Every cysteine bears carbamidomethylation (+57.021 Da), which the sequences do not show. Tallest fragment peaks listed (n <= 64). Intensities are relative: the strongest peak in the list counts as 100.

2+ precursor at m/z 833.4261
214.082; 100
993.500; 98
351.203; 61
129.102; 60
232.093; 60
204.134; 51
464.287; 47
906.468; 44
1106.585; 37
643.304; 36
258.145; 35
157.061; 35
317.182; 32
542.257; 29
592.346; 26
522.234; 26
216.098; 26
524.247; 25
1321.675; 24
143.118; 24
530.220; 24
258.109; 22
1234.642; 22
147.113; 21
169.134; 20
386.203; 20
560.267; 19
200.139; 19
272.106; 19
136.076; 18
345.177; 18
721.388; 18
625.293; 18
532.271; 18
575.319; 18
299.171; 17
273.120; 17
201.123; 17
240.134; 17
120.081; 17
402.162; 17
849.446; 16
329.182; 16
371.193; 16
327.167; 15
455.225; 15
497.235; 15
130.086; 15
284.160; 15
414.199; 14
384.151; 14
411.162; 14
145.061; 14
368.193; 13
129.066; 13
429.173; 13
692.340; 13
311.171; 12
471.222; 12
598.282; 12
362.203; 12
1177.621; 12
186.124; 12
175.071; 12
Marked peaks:
147.113 → y1 +K
204.134 → y2 +G
351.203 → y3 +F
464.287 → y4 +L
592.346 → y5 +Q
721.388 → y6 +E
849.446 → y8 +GA
906.468 → y9 +G
993.500 → y10 +S
1106.585 → y11 +I
1177.621 → y12 +A
1234.642 → y13 +G
1321.675 → y14 +S
175.071 → b2 +SS
232.093 → b3 +G
345.177 → b4 +L
560.267 → b7 +SGA
129.102 → y1-H2O
130.086 → y1-NH3
186.124 → y2-H2O
575.319 → y5-NH3
157.061 → b2-H2O
214.082 → b3-H2O
327.167 → b4-H2O
414.199 → b5-H2O
471.222 → b6-H2O
542.257 → b7-H2O
317.182 → a4
532.271 → a7
129.066 → internal GA
145.061 → internal SG
201.123 → internal LS
216.098 → internal SGA
240.134 → internal SGL-H2O
258.109 → internal EQ
258.145 → internal SGL
273.120 → internal SGGA
329.182 → internal LSGA
371.193 → internal EQL
120.081 → immonium F
What it could be:
#1 SSGLSGAISGGAEQLFGK, probability 99%
Elemental formula: C71H116N20O26
Error: +0.4 ppm
Intensity explained: 73%
Protein: Probable protein-export membrane protein SecG (secG, Q99VK3)
Organism: Staphylococcus aureus
Order taken from the database: G11-A12

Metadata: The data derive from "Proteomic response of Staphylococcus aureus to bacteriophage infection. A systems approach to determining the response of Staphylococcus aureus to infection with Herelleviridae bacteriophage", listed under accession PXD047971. Species of origin: Staphylococcus aureus. Recorded for this sample: strain: SA191REV (sequence type 239); material: cells; medium: LB. The enzyme used for digestion was trypsin. Measured on Q Exactive HF.